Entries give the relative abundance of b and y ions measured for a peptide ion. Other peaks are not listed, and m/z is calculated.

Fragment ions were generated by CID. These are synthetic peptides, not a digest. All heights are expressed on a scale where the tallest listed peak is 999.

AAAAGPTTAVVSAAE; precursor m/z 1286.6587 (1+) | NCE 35
#1 (439.230;10) (b6)
#2 (540.278;20) (b7)
#3 (641.325;100) (b8)
#4 (712.362;190) (b9)
#5 (747.388;20) (y8)
#6 (811.431;380) (b10)
#7 (848.436;20) (y9)
#8 (910.499;699) (b11)
#9 (945.489;90) (y10)
#10 (997.531;480) (b12)
#11 (1002.510;200) (y11)
#12 (1068.568;939) (b13)
#13 (1073.547;90) (y12)
#14 (1139.605;999) (b14)
#15 (1144.584;110) (y13)

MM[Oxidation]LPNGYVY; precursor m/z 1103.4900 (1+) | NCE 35
#1 (392.167;20) (b3)
#2 (603.263;30) (b5)
#3 (660.284;50) (b6)
#4 (712.330;619) (y6)
#5 (823.348;350) (b7)
#6 (825.414;390) (y7)
#7 (922.416;999) (b8)
#8 (972.450;10) (y8)

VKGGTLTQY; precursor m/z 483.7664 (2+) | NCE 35
#1 (182.081;519) (y1)
#2 (228.171;280) (b2)
#3 (310.140;190) (y2)
#4 (329.200;60) (b7++)
#5 (342.214;30) (b4)
#6 (393.229;250) (b8++)
#7 (411.187;300) (y3)
#8 (434.232;10) (y8++)
#9 (443.261;120) (b5)
#10 (524.271;80) (y4)
#11 (556.345;430) (b6)
#12 (625.319;40) (y5)
#13 (657.393;440) (b7)
#14 (682.341;10) (y6)
#15 (739.362;549) (y7)
#16 (785.452;999) (b8)
#17 (867.457;70) (y8)

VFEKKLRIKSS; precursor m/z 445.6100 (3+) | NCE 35
#1 (193.082;30) (y2)
#2 (247.144;170) (b2)
#3 (321.177;10) (y3)
#4 (352.227;50) (y6++)
#5 (376.187;50) (b3)
#6 (416.274;639) (y7++)
#7 (434.261;380) (y4)
#8 (480.322;390) (y8++)
#9 (504.282;10) (b4)
#10 (507.827;30) (b8++)
#11 (544.843;869) (y9++)
#12 (571.874;330) (b9++)
#13 (590.362;20) (y5)
#14 (615.390;110) (b10++)
#15 (618.377;999) (y10++)
#16 (703.446;60) (y6)
#17 (831.541;80) (y7)